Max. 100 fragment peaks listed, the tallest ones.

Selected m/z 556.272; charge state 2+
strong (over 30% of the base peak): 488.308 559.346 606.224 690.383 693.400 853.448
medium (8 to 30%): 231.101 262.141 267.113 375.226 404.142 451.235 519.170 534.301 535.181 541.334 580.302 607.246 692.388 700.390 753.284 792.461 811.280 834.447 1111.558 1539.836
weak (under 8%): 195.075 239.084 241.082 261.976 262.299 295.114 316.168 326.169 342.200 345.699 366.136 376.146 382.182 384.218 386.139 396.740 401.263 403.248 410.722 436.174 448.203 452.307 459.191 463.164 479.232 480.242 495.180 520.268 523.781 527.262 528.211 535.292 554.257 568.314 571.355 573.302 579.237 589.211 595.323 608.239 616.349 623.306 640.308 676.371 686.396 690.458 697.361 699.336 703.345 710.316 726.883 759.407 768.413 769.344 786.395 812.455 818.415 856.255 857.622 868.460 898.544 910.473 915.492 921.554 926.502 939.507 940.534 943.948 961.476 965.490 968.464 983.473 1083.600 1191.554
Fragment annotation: y(2) 262.141, y(3) 375.226, y(4) 488.308, y(5) 559.346, y(6) 690.383, y(6)^2+ 345.699, y(7) 853.448, y(5)-H2O 541.334, b(2)-H2O 241.082, b(3)-H2O 404.142, b(4)-H2O 535.181, b(5)-H2O 606.224, a(2) 231.101, internal YM 295.114, internal MAL 316.168, internal LID 342.200, internal YMAL 479.232
What it could be: {"EEYMALIDK": 0.99}
Matched intensity: 50%
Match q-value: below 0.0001
Source protein: tRNA-2-methylthio-N(6)-dimethylallyladenosine synthase (miaB, A5FIU2)

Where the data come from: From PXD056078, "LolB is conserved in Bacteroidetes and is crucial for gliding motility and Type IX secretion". The analysed material came from Flavobacterium johnsoniae. Peptides were produced with trypsin as the protease. Instrument: timsTOF Pro.